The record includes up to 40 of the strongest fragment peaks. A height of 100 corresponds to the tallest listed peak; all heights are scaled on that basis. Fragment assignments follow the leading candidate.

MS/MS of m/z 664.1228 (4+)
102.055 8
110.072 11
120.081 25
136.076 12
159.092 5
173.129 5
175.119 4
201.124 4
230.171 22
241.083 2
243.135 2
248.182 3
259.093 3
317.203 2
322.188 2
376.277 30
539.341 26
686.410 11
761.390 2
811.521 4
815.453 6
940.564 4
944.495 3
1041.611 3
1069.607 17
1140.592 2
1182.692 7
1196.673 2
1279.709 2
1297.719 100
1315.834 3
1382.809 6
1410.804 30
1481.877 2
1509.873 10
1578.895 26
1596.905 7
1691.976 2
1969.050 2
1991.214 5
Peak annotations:
Imm-E 102.06
Imm-H 110.07
Imm-F 120.08
Imm-Y 136.08
SL-CO internal 173.13
SL internal 201.12
tag ion 230.17
EE-H2O internal 241.08
EI internal 243.14
EE internal 259.09
b1 317.20
y1 376.28
y2 539.34
y3 686.41
b3 811.52
y4 815.45
b4 940.56
y5 944.50
a5 1041.61
b5 1069.61
b6 1182.69
b7-H2O 1279.71
b7 1297.72
a8 1382.81
b8 1410.80
a9 1481.88
b9 1509.87
b10-H2O 1578.90
b10 1596.91
b11-H2O 1691.98
Rank 1: [TMT6plex]-SK[TMT6plex]HEEIDLVSLEEFYK[TMT6plex]
Estimated confidence: 99%
Molecular formula: C113[13C]12H196N23[15N]3O36
Calculated mass: 2652.4619 Da
Precursor mass error: +0.1 ppm
Explained intensity: 93%
Backbone bonds with an ion: 14 of 15
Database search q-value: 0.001
From protein: THO complex subunit 5 (THOC5, Q13769)
Protein positions: 152-167
Taxon: Homo sapiens
Order taken from the database: K2-H3

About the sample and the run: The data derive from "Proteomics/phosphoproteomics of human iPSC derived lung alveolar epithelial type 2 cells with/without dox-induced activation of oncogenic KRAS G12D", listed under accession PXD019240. The material is from Homo sapiens. Experimental condition: strain: iPSC line with NKX2-1 GFP and SFTPC tdTomato reporters; material: iPSC-derived alveolar epithelial type 2 cells; genotype: doxycycline-inducible KRAS G12D in AAVS1; extract: whole proteome; tmt mix: doxycycline vs vehicle. The peptides come from proteins digested with trypsin. The instrument was Q Exactive HF-X. Multiply charged fragments may be listed at their singly charged m/z, since the data were charge-deconvoluted.